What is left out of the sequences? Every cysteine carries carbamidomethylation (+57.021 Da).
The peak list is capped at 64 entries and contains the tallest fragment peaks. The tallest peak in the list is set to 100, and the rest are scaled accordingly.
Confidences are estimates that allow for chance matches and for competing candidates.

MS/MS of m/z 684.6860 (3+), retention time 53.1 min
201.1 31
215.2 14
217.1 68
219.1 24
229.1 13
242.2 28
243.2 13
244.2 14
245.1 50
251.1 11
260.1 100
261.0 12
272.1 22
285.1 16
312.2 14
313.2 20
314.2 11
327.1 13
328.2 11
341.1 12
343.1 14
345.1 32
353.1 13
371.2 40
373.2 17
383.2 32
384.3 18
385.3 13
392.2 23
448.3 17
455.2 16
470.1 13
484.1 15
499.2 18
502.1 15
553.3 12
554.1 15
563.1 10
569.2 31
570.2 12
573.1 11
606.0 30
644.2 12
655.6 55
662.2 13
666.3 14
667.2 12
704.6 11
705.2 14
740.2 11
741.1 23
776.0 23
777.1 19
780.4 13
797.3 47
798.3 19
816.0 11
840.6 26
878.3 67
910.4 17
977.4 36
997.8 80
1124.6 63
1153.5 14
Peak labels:
312.2: y2 +HR
383.2: y3 +A
569.2: y5 +AD
285.1: y5^2
797.3: y7 +LD
910.4: y8 +L
997.8: y9 +S
499.2: y9^2
1153.5: y11 +GV
606.0: y12^2 +G
655.6: y13^2 +V
705.2: y14^2 +V
776.0: y16^2 +AA
840.6: y17^2 +E
260.1: b3 +SGD
373.2: b4 +I
502.1: b5 +E
573.1: b6 +A
644.2: b7 +A
666.3: y6-H2O
780.4: y7-NH3
242.2: b3-H2O
484.1: b5-H2O
570.2: y5+i
798.3: y7+i
Candidate sequences: {"SGDIEAAVVGGVSLLDADAHR": "very strong, 99%"}
Bond coverage: 14 of 20
Protein match: Polyketide synthase PksL (pksL, Q05470)
Position in protein: 4253-4273
Taxon: Bacillus subtilis
Neutral mass: 2051.036 Da

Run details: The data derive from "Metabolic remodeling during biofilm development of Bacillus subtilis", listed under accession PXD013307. Sample organism: Bacillus subtilis subsp. subtilis NCIB 3610 = ATCC 6051 = DSM 10. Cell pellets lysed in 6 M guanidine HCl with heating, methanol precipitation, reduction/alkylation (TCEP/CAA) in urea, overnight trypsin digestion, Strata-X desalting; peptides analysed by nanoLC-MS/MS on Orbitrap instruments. Recorded for this sample: strain: NCIB 3610; material: pellicle biofilm cells; time: 32 h. The digesting enzyme was trypsin. Fragmented using HCD. Fragment masses are of low resolution, good to about 0.5 m/z.